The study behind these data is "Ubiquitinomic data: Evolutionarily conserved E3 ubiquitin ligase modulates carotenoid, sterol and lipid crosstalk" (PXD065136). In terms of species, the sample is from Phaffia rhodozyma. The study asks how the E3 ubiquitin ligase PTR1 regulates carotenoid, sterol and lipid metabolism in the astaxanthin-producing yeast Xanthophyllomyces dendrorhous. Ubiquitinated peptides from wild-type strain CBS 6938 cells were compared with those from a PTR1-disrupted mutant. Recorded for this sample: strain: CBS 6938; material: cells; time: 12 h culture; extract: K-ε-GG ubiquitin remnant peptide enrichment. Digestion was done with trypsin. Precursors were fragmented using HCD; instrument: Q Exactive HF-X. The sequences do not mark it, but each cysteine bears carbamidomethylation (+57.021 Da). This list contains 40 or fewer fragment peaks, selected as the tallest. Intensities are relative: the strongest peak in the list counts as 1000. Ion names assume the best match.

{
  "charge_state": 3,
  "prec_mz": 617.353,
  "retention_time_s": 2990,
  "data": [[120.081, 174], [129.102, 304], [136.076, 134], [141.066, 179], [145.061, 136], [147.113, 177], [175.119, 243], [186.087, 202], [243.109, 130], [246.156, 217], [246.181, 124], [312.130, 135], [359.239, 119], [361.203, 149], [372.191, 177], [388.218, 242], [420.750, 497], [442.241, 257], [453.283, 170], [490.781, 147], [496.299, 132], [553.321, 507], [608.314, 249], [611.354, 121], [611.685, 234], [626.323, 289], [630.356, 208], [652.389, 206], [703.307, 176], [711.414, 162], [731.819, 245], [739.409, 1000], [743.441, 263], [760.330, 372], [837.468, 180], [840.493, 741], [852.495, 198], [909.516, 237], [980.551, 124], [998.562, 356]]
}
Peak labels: 129.102 y1-H2O | 145.061 GS internal | 147.113 y1 | 361.203 b7-H2O 2+ | 388.218 y4 | 420.750 y8 2+ | 442.241 b4 | 453.283 PLNK internal | 490.781 y10-H2O 2+ | 608.314 b6-H2O | 611.354 precursor-H2O 3+ | 611.685 precursor-NH3 3+ | 626.323 b6 | 630.356 y6 | 711.414 a7 | 739.409 b7 | 743.441 y7 | 840.493 y8 | 852.495 b8 | 909.516 b9 | 980.551 y10-H2O | 998.562 y10
Candidate sequences:
- LRGDPSLIGTPLNKPGSK (very high, 99%)
Mods: none
Chemical formula: C81H140N24O25
Calculated mass: 1849.0421 Da
Intensity explained: 63%
Cleavages seen: 10 of 17
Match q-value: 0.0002
Species: Phaffia rhodozyma
Neutral mass: 1849.037 Da